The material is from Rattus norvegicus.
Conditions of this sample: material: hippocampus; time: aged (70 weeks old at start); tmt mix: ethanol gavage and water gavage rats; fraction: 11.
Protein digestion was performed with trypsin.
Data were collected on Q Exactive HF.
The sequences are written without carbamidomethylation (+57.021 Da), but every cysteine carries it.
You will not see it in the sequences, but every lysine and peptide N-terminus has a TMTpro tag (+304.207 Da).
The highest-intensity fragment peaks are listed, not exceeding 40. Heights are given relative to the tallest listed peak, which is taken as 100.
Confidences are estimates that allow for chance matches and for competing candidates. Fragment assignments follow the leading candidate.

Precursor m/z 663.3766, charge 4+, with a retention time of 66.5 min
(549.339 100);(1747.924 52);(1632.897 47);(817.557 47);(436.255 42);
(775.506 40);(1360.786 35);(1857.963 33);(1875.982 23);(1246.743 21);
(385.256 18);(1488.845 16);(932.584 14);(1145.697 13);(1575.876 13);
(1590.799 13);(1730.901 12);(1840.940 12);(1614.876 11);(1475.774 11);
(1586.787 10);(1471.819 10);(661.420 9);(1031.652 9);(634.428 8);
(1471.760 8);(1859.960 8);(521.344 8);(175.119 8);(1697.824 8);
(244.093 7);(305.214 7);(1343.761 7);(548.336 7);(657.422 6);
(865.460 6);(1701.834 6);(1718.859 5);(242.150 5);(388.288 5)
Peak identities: 175.119 is y1 +R; 385.256 is y3 +PL; 817.557 is y4 +K; 932.584 is y5 +D; 1031.652 is y6 +V; 1145.697 is y7 +N; 1246.743 is y8 +T; 1360.786 is y9 +N; 1488.845 is y10 +Q; 1575.876 is y11 +S; 1632.897 is y12 +G; 1747.924 is y13 +D; 1875.982 is y14 +Q; 436.255 is b1 +M; 549.339 is b2 +I; 775.506 is b4 +LI; 1343.761 is y9-NH3; 1471.819 is y10-NH3; 1614.876 is y12-H2O; 1730.901 is y13-NH3; 865.460 is y13-H2O++; 1857.963 is y14-H2O; 521.344 is a2; 634.428 is a3; 242.150 is int(IQ); 244.093 is int(QD); 548.336 is int(DK); 305.214 is intact tag
Rank 1: MILIQDGSQNTNVDKPLR [99%]
PTMs: only the fixed ones; Molecular formula: C102[13C]14H198N28[15N]4O35S; Calculated monoisotopic mass: 2649.4769 Da; Intensity explained: 86%; Bonds covered: 15 of 17; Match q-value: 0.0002; Precursor neutral mass: 2649.477 Da